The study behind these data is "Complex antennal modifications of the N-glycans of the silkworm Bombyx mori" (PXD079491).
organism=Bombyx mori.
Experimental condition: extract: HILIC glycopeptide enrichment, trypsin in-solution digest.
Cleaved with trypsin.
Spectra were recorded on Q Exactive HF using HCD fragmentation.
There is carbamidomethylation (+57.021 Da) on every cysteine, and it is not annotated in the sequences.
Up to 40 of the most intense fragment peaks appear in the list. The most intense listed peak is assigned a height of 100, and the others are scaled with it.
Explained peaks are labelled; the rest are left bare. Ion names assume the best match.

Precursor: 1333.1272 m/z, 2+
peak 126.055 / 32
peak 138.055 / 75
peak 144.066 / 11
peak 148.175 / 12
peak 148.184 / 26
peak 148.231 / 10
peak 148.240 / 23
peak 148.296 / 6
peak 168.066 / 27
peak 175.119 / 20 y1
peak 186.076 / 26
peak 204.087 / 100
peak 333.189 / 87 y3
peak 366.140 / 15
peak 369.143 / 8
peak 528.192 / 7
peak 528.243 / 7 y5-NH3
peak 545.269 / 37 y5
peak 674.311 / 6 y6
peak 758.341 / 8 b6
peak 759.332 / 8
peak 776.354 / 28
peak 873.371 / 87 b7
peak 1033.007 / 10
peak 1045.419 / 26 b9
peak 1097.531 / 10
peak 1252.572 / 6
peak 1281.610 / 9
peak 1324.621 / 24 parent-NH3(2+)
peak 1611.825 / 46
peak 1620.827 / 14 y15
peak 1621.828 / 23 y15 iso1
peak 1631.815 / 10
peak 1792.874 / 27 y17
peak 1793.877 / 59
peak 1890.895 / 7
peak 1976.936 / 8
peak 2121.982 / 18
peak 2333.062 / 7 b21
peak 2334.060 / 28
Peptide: SQQEERN(deam)GDLVQGSYSLVEPDGTR (confidence 90%)
PTMs: deamidation on N7
Theoretical neutral mass: 2664.2263 Da
Precursor mass error: +5.1 ppm
Share of listed intensity explained: 37%
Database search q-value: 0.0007
Precursor neutral mass: 2664.240 Da
Order not fixed by the main ion series: S1-R6, G8-D9, L10-V18, P20-D21, G22-T23